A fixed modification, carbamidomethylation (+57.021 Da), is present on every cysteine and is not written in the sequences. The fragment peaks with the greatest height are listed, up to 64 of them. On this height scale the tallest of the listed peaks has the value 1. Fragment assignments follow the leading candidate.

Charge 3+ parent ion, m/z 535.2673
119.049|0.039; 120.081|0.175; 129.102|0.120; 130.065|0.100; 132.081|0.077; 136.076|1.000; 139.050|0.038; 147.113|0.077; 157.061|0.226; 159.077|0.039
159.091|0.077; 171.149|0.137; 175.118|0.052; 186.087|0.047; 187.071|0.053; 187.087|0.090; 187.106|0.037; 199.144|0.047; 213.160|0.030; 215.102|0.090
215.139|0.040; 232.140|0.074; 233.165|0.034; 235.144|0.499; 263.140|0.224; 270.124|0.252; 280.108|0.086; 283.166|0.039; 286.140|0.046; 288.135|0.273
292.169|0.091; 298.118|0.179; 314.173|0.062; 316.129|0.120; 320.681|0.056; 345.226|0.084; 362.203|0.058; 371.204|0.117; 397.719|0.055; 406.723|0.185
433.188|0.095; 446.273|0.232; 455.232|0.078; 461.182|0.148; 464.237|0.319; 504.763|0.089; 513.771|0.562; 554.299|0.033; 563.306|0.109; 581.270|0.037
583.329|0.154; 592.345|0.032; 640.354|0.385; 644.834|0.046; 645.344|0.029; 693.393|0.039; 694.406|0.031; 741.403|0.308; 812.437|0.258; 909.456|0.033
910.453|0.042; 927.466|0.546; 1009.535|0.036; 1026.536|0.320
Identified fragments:
m/z 175.118: y(1)
m/z 232.140: y(2)
m/z 345.226: y(3)
m/z 446.273: y(4)
m/z 583.329: y(5)
m/z 292.169: y(5) 2+
m/z 640.354: y(6)
m/z 320.681: y(6) 2+
m/z 741.403: y(7)
m/z 371.204: y(7) 2+
m/z 812.437: y(8)
m/z 406.723: y(8) 2+
m/z 927.466: y(9)
m/z 464.237: y(9) 2+
m/z 1026.536: y(10)
m/z 513.771: y(10) 2+
m/z 563.306: y(11) 2+
m/z 644.834: y(12) 2+
m/z 316.129: b(2)
m/z 283.166: y(5)-H2O 2+
m/z 362.203: y(7)-H2O 2+
m/z 397.719: y(8)-H2O 2+
m/z 909.456: y(9)-H2O
m/z 455.232: y(9)-H2O 2+
m/z 504.763: y(10)-H2O 2+
m/z 554.299: y(11)-H2O 2+
m/z 298.118: b(2)-H2O
m/z 461.182: b(3)-H2O
m/z 288.135: a(2)
m/z 159.077: TG internal
m/z 171.149: VV-CO internal
m/z 187.071: DA internal
m/z 187.106: VD-CO internal
m/z 199.144: VV internal
m/z 215.102: VD internal
m/z 215.139: TL internal
m/z 235.144: YV-CO internal
m/z 263.140: YV internal
m/z 286.140: VDA internal
m/z 314.173: VVD internal
m/z 136.076: immonium Y
m/z 159.091: immonium W
Peptide matches:
1) EWYVVDATGHTLGR | confident, 99%
Modified residues: none | Elemental formula: C72H106N20O22 | Calculated monoisotopic mass: 1602.7791 Da | Precursor mass error: +0.6 ppm | Share of listed intensity explained: 81% | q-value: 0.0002 | Stretches of unproven order: E1-W2

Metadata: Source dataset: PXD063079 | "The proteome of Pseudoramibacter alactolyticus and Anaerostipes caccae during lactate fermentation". Species listed for the study: Anaerostipes caccae and Pseudoramibacter alactolyticus. Sample details: material: cells; time: mid-exponential phase. The peptides come from proteins digested with trypsin. Run on Q Exactive, fragmented with HCD.